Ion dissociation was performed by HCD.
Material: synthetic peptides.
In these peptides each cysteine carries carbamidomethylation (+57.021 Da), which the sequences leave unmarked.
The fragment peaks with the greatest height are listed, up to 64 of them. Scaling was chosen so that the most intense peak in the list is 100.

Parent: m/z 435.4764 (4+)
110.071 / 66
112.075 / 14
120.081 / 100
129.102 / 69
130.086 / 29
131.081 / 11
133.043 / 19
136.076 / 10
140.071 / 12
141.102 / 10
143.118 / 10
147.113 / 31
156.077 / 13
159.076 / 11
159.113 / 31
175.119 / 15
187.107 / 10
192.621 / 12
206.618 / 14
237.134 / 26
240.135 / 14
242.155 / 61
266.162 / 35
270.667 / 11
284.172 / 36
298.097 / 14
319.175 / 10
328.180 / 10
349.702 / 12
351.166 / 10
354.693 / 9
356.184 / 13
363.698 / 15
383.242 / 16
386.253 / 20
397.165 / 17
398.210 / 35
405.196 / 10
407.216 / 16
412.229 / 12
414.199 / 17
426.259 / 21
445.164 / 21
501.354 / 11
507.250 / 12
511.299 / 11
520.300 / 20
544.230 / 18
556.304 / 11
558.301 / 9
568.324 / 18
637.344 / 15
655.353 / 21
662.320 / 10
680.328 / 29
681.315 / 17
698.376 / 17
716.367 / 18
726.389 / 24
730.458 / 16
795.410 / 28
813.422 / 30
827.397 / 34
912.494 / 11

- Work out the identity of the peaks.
  y1 +K 147.113, y2 +H 284.172, y3 +V 383.242, y4 +H 520.300, y5 +C 680.328, y6 +F 827.397, y6++ 414.199, y8++ +SV 507.250, b4 412.229, b4++ 206.618, b5 +V 511.299, b6 +G 568.324, b7 +S 655.353, b7++ 328.180, b8 +A 726.389, b8++ 363.698, b9 +S 813.422, b9++ 407.216, b10 +V 912.494, y1-H2O 129.102, y1-NH3 130.086, y2-H2O 266.162, b7-H2O 637.344, b7-H2O++ 319.175, b8-H2O++ 354.693, b9-H2O 795.410, b9-H2O++ 398.210, a2 141.102, internal-SA-CO 131.081, internal-SA 159.076, internal-SV-CO 159.113, internal-SV 187.107, internal-HV 237.134, internal-CH 298.097, internal-CHV 397.165, internal-FCH 445.164, internal-VFCH 544.230, imm. H 110.071, imm. F 120.081, imm. C(cam) 133.043

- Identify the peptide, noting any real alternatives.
  PARSVGSASVFCHVHK
Reliability: almost certain, 99%

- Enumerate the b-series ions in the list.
  b4, b5, b6, b7, b8, b9 and b10.

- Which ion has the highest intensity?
  m/z 120.081 = imm. F; the immonium ion of phenylalanine.

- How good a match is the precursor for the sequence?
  +1.8 ppm, based on a calculated m/z of 435.4756.

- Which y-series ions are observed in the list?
  y1, y2, y3, y4, y5, y6 and y8.